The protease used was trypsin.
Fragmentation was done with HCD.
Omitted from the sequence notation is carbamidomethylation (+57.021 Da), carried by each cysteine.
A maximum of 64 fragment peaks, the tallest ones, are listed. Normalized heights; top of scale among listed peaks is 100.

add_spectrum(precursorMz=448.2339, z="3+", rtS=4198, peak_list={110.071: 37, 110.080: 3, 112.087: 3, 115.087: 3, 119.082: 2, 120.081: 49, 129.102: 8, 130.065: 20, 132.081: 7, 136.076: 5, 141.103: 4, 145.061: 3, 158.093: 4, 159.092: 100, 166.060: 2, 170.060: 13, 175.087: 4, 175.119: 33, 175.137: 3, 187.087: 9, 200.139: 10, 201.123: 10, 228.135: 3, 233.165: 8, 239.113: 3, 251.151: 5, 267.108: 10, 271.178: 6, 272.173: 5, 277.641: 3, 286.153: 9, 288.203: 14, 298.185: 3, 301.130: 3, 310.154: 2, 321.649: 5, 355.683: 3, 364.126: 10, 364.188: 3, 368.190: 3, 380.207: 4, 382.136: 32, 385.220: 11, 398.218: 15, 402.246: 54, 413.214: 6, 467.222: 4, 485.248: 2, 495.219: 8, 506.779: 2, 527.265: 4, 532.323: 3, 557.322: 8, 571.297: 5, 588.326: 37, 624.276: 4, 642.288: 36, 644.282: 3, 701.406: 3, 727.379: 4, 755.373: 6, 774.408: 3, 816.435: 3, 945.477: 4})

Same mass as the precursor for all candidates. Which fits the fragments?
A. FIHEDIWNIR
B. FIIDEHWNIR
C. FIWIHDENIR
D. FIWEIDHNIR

A, namely FIHEDIWNIR.

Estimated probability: 0.99
Fragment matches: 175.119 y1, 288.203 y2, 402.246 y3, 588.326 y4, 701.406 y5, 816.435 y6, 945.477 y7, 398.218 b3, 527.265 b4, 642.288 b5, 321.649 b5²⁺, 755.373 b6, 158.093 y1-NH3, 271.178 y2-NH3, 385.220 y3-NH3, 571.297 y4-NH3, 286.153 y4-NH3²⁺, 380.207 b3-H2O, 624.276 b5-H2O, 233.165 a2, 727.379 a6, 200.139 internal NI-CO, 228.135 internal NI, 239.113 internal HE-CO, 251.151 internal IH, 267.108 internal HE, 301.130 internal WN, 364.126 internal HED-H2O, 382.136 internal HED, 495.219 internal IHED, 110.071 immonium H, 112.087 immonium R-NH3, 120.081 immonium F, 159.092 immonium W